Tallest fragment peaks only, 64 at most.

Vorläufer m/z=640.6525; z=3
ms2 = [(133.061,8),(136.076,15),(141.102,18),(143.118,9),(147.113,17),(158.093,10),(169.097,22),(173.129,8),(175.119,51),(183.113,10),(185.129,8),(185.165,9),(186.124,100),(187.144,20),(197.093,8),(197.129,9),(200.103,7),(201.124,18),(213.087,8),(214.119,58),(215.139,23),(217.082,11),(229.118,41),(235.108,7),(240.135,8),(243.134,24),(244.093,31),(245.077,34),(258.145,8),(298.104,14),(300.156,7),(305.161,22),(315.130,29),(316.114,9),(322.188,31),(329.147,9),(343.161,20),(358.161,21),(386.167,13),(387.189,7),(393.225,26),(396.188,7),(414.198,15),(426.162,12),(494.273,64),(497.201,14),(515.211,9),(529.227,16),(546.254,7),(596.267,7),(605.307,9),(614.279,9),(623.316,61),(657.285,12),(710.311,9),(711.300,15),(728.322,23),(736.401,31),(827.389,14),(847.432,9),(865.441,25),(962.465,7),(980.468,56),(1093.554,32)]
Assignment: NVEADQAVIDELETAFR 99%
Chemical formula: C82H130N22O31 | Theoretical neutral mass: 1918.9272 Da | Explained intensity: 80% | Bond coverage: 15 of 16 | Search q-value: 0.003 | Organism: Vibrio anguillarum | Termini: one end was not made by the enzyme | Order taken from the database: N1-V2
Identified fragments:
158.093,y1-NH3+
175.119,y1+
186.124,a2+
197.093,b2-NH3+
200.103,int(QA)
201.124,int(VE-CO)
214.119,b2+
215.139,int(EL-CO)
217.082,int(DE-CO)
229.118,int(VE)
243.134,int(EL)
244.093,int(DQ)
245.077,int(DE)
298.104,int(EAD-H2O)
300.156,int(VEA)
305.161,y2-NH3+
315.130,int(ADQ)
316.114,int(EAD)
322.188,y2+
343.161,b3+
358.161,int(IDE)
386.167,int(ADQA)
393.225,y3+
396.188,b4-H2O+
414.198,b4+
494.273,y4+
529.227,b5+
605.307,y5-H2O+
623.316,y5+
657.285,b6+
710.311,b7-H2O+
711.300,b7-NH3+
728.322,b7+
736.401,y6+
827.389,b8+
847.432,y7-H2O+
865.441,y7+
962.465,y8-H2O+
980.468,y8+
1093.554,y9+

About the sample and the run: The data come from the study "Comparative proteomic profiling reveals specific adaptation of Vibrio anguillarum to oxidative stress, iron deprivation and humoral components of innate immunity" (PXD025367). The sample was obtained from Vibrio anguillarum. Protease used: trypsin. Fragmentation by HCD; spectra measured on Q Exactive.